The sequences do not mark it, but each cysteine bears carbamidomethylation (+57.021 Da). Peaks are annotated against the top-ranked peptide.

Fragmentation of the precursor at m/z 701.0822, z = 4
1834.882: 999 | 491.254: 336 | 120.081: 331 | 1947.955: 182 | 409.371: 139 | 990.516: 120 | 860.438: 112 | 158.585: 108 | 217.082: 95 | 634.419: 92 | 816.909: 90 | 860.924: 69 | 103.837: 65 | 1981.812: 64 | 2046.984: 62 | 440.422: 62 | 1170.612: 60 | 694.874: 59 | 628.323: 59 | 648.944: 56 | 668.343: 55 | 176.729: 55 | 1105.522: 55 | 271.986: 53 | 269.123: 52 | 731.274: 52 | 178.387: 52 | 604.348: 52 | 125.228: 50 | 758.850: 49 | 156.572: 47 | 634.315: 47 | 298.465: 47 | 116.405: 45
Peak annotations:
491.254	y5
604.348	y6
990.516	y10
694.874	y13^2
816.909	y15^2
860.438	y16^2
1834.882	y17
1947.955	y18
217.082	b2
158.585	y3-NH3^2
120.081	Imm-F
Match: TDASSASSFLDSDELERTGIDLGTTGR 90%
Modifications: none
Formula: C114H185N33O49
Monoisotopic mass: 2800.2999 Da
Bonds covered: 9 of 26
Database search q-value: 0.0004
Neutral mass: 2800.300 Da

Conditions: Taxon: Homo sapiens. Digested with trypsin. The experiment used Q Exactive Plus as its mass spectrometer. These are deconvoluted peaks, so an ion of higher charge, the precursor included, can appear at its 1+ m/z.